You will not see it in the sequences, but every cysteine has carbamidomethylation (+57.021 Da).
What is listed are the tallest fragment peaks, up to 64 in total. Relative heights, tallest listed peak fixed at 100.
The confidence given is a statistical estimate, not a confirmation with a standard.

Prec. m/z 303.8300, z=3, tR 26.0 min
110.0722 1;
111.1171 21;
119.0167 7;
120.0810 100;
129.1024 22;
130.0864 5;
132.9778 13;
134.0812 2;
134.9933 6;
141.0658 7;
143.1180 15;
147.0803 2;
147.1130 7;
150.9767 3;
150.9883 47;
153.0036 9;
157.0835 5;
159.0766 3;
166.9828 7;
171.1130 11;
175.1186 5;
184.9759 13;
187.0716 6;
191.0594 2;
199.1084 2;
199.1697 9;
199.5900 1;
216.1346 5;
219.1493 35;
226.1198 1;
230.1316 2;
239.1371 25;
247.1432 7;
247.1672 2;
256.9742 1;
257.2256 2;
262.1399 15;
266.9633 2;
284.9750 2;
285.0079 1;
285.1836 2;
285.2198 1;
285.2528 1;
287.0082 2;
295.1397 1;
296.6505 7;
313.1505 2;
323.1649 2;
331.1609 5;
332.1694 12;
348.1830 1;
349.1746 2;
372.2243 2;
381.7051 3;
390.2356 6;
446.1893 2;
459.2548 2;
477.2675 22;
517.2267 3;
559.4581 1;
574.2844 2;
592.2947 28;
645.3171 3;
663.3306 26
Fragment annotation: 147.1130: y1+ +K; 262.1399: y2+ +D; 390.2356: y3+ +K; 477.2675: y4+ +S; 239.1371: y4++; 592.2947: y5+ +D; 296.6505: y5++; 663.3306: y6+ +A; 332.1694: y6++; 381.7051: y7++ +V; 247.1432: b2+ +FV; 129.1024: y1-H2O+; 130.0864: y1-NH3+; 372.2243: y3-H2O+; 459.2548: y4-H2O+; 230.1316: y4-H2O++; 574.2844: y5-H2O+; 645.3171: y6-H2O+; 323.1649: y6-H2O++; 219.1493: a2+; 143.1180: VA-CO internal; 159.0766: AD-CO internal; 171.1130: VA internal; 187.0716: AD internal; 216.1346: SK internal; 313.1505: DSK-H2O internal; 331.1609: DSK internal; 446.1893: DSKD internal; 120.0810: immonium F
Call: FVADSKDK
P(correct): 0.90
Mods: none
Chemical formula: C40H64N10O14
Theoretical neutral mass: 908.4603 Da
Mass error: +8.6 ppm
Share of listed intensity explained: 67%
Protein: Platelet-activating factor acetylhydrolase IB subunit alpha1 (PAFAH1B3, Q15102)
Protein positions: 30-37
Organism: Homo sapiens
Neutral mass: 908.468 Da
Residues whose order the peaks leave open: none

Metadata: Derived from Homo sapiens. The sample was digested using trypsin. Fragmentation used: HCD.